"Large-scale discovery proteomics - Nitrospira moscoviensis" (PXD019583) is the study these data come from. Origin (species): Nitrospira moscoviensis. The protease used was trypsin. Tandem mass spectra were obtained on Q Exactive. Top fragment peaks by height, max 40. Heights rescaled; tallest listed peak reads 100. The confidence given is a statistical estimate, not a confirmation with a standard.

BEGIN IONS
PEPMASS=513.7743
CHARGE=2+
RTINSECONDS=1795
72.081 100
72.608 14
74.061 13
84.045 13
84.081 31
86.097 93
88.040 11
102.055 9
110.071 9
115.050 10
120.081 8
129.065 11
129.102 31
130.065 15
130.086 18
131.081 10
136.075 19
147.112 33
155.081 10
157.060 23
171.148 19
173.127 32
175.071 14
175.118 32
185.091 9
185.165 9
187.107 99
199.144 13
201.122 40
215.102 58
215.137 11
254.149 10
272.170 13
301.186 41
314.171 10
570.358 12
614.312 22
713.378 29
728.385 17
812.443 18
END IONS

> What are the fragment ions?
72.081 is imm. V, 74.061 is imm. T, 84.081 is imm. K-NH3, 88.040 is a1, 129.102 is y1-H2O, 130.086 is y1-NH3, 147.112 is y1, 155.081 is GP internal, 171.148 is VV-CO internal, 173.127 is VT-CO internal, 187.107 is a2, 199.144 is VV internal, 201.122 is VT internal, 215.102 is b2, 301.186 is y3, 314.171 is b3, 614.312 is y6, 713.378 is y7, 812.443 is y8

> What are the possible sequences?
DVVVTPDGPK
Confidence: secure, 99%

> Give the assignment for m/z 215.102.
At m/z 215.102 the ion is b2, which denotes the first 2 residues (DV), charge 1+.

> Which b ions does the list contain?
b2 and b3.

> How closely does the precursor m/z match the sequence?
m/z (calc) = 513.7769; error = -5.1 ppm.

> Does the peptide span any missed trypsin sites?
Zero.